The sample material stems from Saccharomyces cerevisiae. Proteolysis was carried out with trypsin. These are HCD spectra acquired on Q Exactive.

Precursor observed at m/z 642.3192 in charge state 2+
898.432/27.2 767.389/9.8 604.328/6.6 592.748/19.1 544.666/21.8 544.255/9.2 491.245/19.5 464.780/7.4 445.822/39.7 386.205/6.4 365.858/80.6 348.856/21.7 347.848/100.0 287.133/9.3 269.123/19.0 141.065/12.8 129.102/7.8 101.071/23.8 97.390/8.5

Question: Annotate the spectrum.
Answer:
* 491.245 = y4
* 604.328 = y5 +I
* 767.389 = y6 +Y
* 898.432 = y7 +M
* 287.133 = b3 +GTQ
* 386.205 = b4 +V
* 129.102 = y1-H2O
* 141.065 = b2-H2O
* 269.123 = b3-H2O
* 101.071 = immonium Q

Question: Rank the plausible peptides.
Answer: GTQVMYISEQK
Certainty: high, 99%

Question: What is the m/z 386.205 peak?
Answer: Ion b4 is the peak at m/z 386.205: the first 4 residues (GTQV), charge 1+.

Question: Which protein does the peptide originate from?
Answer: LSM complex subunit LSM6 (LSM6, Q06406), residues 75 to 85.